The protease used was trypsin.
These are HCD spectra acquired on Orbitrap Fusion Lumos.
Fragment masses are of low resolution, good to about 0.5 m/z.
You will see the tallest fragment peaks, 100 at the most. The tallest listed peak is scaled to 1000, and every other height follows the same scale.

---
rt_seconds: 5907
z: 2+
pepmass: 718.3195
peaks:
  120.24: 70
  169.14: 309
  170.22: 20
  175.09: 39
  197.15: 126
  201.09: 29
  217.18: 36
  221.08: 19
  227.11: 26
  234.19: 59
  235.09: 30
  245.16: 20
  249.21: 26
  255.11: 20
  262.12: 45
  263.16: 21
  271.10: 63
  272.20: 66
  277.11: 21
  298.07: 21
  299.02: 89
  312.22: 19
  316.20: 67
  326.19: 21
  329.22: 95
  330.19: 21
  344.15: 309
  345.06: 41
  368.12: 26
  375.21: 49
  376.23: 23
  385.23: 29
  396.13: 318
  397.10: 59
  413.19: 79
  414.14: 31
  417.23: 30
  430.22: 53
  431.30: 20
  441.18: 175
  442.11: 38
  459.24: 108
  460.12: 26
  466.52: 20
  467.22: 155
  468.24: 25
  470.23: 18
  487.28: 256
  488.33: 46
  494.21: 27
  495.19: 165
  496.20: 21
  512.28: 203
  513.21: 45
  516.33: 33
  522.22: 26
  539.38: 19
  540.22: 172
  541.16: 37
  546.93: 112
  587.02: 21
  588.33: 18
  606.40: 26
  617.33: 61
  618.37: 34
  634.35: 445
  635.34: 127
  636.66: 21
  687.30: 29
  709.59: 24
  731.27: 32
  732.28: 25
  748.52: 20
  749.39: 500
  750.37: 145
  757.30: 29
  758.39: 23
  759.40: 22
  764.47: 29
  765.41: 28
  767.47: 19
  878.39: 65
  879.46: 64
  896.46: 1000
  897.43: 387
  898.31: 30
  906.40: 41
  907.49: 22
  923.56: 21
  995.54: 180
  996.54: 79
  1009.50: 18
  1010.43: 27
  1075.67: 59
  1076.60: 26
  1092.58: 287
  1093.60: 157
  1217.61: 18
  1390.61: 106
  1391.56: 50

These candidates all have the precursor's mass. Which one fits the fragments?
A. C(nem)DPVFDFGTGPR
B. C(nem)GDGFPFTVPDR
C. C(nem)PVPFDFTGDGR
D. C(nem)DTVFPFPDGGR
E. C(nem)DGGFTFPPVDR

Chosen: A (C(nem)DPVFDFGTGPR). The number of matched b and y ions is 16 for A, 3 for B, 4 for C, 5 for D and 4 for E.

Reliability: high, 99%
Explained peaks:
y1: 175.09
y2: 272.20
y3: 329.22
y4: 430.22
y5: 487.28
y6: 634.35
y7: 749.39
y7++: 375.21
y8: 896.46
y9: 995.54
y10: 1092.58
y10++: 546.93
b2: 344.15
b3: 441.18
b4: 540.22
b5: 687.30
y2-NH3: 255.11
y3-NH3: 312.22
y5-NH3: 470.23
y6-NH3: 617.33
y7-H2O: 731.27
y8-H2O: 878.39
b2-H2O: 326.19
b4-H2O: 522.22
a1: 201.09
a2: 316.20
a4: 512.28
imm(F): 120.24
y4 13C: 431.30
b3 13C: 442.11
y5 13C: 488.33
b4 13C: 541.16
y6 13C: 635.34
y7 13C: 750.37
y8 13C: 897.43
y9 13C: 996.54
y10 13C: 1093.60